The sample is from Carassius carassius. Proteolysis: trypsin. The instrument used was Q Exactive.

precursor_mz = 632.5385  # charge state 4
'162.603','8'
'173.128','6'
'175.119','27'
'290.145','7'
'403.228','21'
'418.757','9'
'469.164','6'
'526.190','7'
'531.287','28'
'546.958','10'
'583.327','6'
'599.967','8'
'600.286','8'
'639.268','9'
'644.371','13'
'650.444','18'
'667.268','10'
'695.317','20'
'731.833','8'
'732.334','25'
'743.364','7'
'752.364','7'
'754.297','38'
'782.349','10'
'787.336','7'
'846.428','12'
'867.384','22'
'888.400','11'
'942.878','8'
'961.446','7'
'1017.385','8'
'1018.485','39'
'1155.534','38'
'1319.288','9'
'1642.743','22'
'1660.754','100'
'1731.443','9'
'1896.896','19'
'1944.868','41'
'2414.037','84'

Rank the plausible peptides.
ISDEHGIDPTGSYHGDSDLQLDR
Reliability: 99%
Runners-up: nothing close

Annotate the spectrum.
a(2) (173.128), y(1) (175.119), y(2) (290.145), y(3) (403.228), int(SDEH) (469.164), y(4) (531.287), b(6) (639.268), y(5) (644.371), y(13)²⁺ (731.833), b(7) (752.364), y(14)²⁺ (782.349), y(7) (846.428), b(8) (867.384), y(16)²⁺ (888.400), y(8) (961.446), y(9) (1018.485), y(10) (1155.534), y(15)-H2O (1642.743), y(15) (1660.754), y(22) (2414.037)

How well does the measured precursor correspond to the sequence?
m/z (calc) = 632.5387; error = -0.4 ppm.

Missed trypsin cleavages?
None present.

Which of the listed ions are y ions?
y1, y2, y3, y4, y5, y7, y8, y9, y10, y13, y14, y15, y16 and y22.

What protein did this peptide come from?
Tubulin beta chain (LOC113045123, A0A6P6JP85, Carassius auratus), residues 24 to 46; number of other genes with the same peptide: 1.